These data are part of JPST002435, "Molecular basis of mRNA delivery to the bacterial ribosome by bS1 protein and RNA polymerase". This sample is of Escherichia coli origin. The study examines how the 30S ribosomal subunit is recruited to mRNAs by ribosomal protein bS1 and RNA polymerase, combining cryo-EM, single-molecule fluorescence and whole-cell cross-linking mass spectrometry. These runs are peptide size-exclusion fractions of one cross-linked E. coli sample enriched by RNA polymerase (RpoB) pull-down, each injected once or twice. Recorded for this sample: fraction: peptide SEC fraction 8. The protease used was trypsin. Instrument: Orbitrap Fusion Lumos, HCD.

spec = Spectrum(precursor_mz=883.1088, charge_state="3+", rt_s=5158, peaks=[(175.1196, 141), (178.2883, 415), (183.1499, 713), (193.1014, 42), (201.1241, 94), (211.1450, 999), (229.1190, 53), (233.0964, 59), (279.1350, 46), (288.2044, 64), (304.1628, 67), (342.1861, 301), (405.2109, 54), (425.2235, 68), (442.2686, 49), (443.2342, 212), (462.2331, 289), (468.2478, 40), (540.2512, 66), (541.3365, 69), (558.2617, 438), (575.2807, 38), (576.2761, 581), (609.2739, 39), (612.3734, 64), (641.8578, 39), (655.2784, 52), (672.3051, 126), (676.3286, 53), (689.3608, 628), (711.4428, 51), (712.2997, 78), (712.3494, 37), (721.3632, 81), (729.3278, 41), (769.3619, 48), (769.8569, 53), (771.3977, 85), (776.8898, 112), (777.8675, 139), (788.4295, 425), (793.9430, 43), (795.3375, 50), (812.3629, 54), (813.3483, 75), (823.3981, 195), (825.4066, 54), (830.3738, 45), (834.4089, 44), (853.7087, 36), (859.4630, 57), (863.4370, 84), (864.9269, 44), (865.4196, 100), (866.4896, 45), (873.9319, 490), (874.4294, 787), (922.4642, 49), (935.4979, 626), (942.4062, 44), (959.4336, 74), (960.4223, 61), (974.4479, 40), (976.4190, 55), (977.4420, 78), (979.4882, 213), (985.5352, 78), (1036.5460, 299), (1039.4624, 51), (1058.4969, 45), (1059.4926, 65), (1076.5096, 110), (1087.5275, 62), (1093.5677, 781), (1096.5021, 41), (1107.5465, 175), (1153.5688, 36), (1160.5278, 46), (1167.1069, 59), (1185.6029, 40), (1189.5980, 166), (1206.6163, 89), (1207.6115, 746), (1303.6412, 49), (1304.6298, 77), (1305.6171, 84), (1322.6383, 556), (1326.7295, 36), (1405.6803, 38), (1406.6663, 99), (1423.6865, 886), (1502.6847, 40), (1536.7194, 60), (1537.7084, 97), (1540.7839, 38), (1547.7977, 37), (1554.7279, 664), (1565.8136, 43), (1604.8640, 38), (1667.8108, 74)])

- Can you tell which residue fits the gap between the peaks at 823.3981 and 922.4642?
  Observed difference: 99.0661. Matching residue: valine (V). Residue mass: 99.0684.

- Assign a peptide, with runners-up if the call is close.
  TGLGLVAVC[Carbamidomethyl]DAQQQVQGVFTDGDLR
Probability correct: 0.90

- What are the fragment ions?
  y(1) at 175.1196, y(5)-H2O(2+) at 279.1350, y(2) at 288.2044, b(5) at 442.2686, b(6) at 541.3365, y(5) at 575.2807, b(7) at 612.3734, y(6) at 676.3286, b(8) at 711.4428, y(7) at 823.3981, y(8) at 922.4642, y(9) at 979.4882, y(10) at 1107.5465, b(12) at 1185.6029, y(11)-NH3 at 1189.5980, y(11) at 1206.6163, b(15) at 1540.7839